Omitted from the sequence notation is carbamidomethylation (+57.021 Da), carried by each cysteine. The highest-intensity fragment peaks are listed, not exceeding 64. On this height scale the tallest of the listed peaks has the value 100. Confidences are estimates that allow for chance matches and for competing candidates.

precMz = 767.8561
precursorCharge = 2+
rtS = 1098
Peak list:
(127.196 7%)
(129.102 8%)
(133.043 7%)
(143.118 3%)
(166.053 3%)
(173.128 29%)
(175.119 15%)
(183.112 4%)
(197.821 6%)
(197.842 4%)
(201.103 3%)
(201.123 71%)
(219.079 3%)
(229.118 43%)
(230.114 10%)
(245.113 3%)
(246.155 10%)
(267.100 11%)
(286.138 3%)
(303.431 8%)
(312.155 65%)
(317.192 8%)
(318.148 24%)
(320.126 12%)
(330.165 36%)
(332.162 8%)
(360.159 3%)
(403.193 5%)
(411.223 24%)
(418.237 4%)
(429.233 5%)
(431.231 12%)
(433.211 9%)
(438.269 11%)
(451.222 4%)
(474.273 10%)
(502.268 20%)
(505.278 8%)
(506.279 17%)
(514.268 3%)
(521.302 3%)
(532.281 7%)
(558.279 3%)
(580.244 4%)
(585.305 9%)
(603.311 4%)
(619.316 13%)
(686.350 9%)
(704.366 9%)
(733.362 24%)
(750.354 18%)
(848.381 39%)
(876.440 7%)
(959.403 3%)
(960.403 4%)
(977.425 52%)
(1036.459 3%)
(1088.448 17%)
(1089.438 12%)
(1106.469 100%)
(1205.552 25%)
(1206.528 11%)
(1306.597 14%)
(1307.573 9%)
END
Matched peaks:
- 175.119: y1
- 246.155: y2
- 317.192: y3
- 418.237: y4
- 532.281: y5
- 619.316: y6
- 733.362: y7
- 848.381: y8
- 977.425: y9
- 1106.469: y10
- 1205.552: y11
- 1306.597: y12
- 229.118: b2
- 330.165: b3
- 429.233: b4
- 558.279: b5
- 514.268: y5-H2O
- 959.403: y9-H2O
- 960.403: y9-NH3
- 1088.448: y10-H2O
- 1089.438: y10-NH3
- 312.155: b3-H2O
- 411.223: b4-H2O
- 201.123: a2
Likeliest peptide: DITVEEDNSNTAAR 99%
Mods: none
Theoretical neutral mass: 1533.6907 Da
Error: +4.5 ppm
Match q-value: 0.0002
Order taken from the database: D1-I2

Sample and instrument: Proteins were subjected to digestion with trypsin. MS2 fragmentation method: HCD.